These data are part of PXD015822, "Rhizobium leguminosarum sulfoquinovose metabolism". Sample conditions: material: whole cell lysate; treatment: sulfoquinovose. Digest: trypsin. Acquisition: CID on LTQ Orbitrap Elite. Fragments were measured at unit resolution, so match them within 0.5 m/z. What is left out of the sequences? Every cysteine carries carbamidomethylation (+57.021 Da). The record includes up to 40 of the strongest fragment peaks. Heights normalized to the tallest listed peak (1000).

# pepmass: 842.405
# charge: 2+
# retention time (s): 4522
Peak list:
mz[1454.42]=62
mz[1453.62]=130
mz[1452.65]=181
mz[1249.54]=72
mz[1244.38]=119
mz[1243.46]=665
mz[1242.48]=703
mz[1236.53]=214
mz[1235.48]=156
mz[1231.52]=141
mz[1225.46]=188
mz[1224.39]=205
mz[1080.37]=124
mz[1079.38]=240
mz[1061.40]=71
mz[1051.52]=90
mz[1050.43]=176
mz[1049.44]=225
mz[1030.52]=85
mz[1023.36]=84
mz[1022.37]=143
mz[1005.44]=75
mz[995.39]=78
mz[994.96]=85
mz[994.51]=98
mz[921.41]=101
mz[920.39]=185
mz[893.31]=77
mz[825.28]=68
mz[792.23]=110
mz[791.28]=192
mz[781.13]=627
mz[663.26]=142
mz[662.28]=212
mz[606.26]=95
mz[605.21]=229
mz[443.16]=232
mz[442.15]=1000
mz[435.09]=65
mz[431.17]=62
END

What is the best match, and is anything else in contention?
AYTLWEEEGYPIGR [99%]

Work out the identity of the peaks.
431.17 = b4-18 | 442.15 = y4 | 443.16 = y4 isotope | 605.21 = y5 | 606.26 = y5 isotope | 662.28 = y6 | 791.28 = y7 | 792.23 = y7 isotope | 893.31 = b7 | 920.39 = y8 | 921.41 = y8 isotope | 1005.44 = b8-17 | 1022.37 = b8 | 1023.36 = b8 isotope | 1049.44 = y9 | 1050.43 = y9 isotope | 1061.40 = b9-18 | 1079.38 = b9 | 1080.37 = b9 isotope | 1224.39 = b10-18 | 1225.46 = b10-18 isotope | 1235.48 = y10 | 1242.48 = b10 | 1243.46 = b10 isotope | 1452.65 = b12 | 1453.62 = b12 isotope

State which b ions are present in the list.
b7, b8, b9, b10 and b12.